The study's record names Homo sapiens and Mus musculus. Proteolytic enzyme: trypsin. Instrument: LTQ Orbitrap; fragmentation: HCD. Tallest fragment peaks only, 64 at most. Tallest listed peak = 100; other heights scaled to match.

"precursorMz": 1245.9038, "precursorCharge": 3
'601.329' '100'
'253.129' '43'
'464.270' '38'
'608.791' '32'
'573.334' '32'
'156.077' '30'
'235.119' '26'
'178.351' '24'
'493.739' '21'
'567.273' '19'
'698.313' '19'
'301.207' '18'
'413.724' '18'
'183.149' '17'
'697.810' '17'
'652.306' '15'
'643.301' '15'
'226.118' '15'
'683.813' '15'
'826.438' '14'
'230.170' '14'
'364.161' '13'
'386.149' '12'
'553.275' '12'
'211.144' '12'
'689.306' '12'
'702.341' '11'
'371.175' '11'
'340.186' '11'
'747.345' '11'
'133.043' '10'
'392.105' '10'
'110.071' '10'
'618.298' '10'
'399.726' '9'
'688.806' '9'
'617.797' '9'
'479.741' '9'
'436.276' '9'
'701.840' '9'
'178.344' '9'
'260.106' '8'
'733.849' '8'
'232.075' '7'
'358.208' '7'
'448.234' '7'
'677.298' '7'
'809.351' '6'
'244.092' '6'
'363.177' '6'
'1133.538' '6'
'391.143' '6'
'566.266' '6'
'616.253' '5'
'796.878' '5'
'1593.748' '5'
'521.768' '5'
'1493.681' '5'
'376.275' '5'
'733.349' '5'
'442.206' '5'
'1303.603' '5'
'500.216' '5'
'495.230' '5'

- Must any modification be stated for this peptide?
  Yes. Modification list: a TMT 6/10/11-plex tag on the N-terminus, carbamidomethylation on C6, carbamidomethylation on C9, carbamidomethylation on C12 and carbamidomethylation on C14.

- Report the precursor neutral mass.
  Multiplying (m/z − 1.00728) by 3 gives a neutral mass of 3734.690 Da.

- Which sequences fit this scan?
  [TMT6plex]-AYHPQC[Carbamidomethyl]FTC[Carbamidomethyl]VVC[Carbamidomethyl]AC[Carbamidomethyl]PLEGTSFIVDQANQPH (0.99)

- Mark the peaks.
  imm H 110.071, imm C(cam) 133.043, y1 156.077, internal-PL-28 183.149, internal-PL 211.144, internal-PQ 226.118, intact tag 230.170, internal-C[Carbamidomethyl]A 232.075, y2-18 235.119, internal-DQ 244.092, y2 253.129, internal-C[Carbamidomethyl]V 260.106, b1 301.207, internal-PLE 340.186, y3-18 363.177, y3-17 364.161, internal-C[Carbamidomethyl]PL 371.175, internal-PQC[Carbamidomethyl] 386.149, internal-C[Carbamidomethyl]AC[Carbamidomethyl] 392.105, b5^2 413.724, a2 436.276, internal-QANQ 442.206, b2 464.270, b6^2 493.739, y4 495.230, internal-C[Carbamidomethyl]PLE 500.216, y5 566.266, b7^2 567.273, a3 573.334, b3 601.329, b8-18^2 608.791, b8^2 617.797, b8^2 isotope 618.298, y6-17 677.298, b9-18^2 688.806, b9-18^2 isotope 689.306, b9^2 697.810, b9^2 isotope 698.313, b10^2 747.345, b11^2 796.878, y7 809.351, b5 826.438, b7 1133.538, b10 1493.681

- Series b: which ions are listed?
  b1, b2, b3, b5, b6, b7, b8, b9, b10 and b11.

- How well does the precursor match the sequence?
  A theoretical m/z of 1245.9053 puts the error at -1.2 ppm.

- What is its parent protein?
  Zyxin (Zyx, Q62523, Mus musculus), residues 454 to 483.